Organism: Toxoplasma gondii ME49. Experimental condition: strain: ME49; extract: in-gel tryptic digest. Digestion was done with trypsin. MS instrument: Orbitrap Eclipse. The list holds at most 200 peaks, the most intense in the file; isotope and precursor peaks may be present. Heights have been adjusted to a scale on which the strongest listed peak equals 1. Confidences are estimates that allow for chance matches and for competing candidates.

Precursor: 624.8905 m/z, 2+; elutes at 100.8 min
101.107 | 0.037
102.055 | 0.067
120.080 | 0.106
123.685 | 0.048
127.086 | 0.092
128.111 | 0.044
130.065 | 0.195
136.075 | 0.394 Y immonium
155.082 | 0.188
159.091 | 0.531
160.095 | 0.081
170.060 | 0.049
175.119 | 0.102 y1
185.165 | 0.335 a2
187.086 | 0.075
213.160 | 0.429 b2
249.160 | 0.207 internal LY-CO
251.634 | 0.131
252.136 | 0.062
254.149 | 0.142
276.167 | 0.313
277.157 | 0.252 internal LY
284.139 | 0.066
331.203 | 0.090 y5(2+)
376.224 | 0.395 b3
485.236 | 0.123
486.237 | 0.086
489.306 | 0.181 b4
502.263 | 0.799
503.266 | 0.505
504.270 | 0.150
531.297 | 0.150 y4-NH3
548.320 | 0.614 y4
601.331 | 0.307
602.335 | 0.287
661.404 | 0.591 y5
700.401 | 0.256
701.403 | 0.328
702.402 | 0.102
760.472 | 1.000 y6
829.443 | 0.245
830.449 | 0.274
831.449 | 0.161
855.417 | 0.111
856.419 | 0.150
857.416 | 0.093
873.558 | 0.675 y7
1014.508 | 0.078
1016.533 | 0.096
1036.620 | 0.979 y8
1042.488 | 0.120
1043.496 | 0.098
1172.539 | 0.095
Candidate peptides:
#1 VLYLVLPLYR (almost certain)
Theoretical neutral mass: 1247.7642 Da
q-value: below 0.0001
Protein match: Serine/threonine-protein kinase WNG2 (ROP34, A0A7J6K7I9)
Location: 231-240
Taxon: Toxoplasma gondii
Neutral mass: 1247.766 Da
Order not fixed by the main ion series: V1-L2, P7-Y9
Probable co-eluting peptide: GPVFGGGPWWEVVPETR, 3+, precursor 623.98. Ions: b2 (155.082) | b3 (254.149) | y2 (276.167) | y4 (502.263) | y5 (601.331) | y6 (700.401) | y7 (829.443) | b9 (855.417)